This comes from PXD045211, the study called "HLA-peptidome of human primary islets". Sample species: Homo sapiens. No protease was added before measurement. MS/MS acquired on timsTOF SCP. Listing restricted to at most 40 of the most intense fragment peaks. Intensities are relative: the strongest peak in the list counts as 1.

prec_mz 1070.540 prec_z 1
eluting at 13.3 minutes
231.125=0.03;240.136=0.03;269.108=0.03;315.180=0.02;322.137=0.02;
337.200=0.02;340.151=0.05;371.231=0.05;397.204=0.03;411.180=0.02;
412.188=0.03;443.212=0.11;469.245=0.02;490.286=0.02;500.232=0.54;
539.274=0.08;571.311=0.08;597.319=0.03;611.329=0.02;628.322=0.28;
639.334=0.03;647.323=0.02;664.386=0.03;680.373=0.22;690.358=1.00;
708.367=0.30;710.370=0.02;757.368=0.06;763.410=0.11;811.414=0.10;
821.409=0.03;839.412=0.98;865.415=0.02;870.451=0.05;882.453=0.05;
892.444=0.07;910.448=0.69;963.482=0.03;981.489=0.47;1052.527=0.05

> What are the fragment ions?
ion	m/z
y_5	500.232
y_6 +K	628.322
y_7 +E	757.368
y_8 +L	870.451
b_4	443.212
b_5 +K	571.311
b_6 +H	708.367
b_7 +M	839.412
b_8 +A	910.448
b_9 +A	981.489
b_6-H2O	690.358
b_7-H2O	821.409
b_8-H2O	892.444
b_9-H2O	963.482
a_6	680.373
a_7	811.414
a_8	882.453
precursor-H2O	1052.527
HM internal	269.108
LEK internal	371.231
KHM internal	397.204
HMAA internal	411.180

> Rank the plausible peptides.
AELEKHMAAA (secure)

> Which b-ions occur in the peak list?
b4, b5, b6, b7, b8 and b9.

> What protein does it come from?
Ribosome-binding protein 1 (RRBP1, Q9P2E9), residues 1203 to 1212.

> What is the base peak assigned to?
The ion observed at m/z 690.358 is b_6-H2O. It represents the first 6 residues (AELEKH), charge 1+ after loss of water.

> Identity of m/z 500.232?
The peak at m/z 500.232 comes from y_5, that is, the last 5 residues (HMAAA), charge 1+.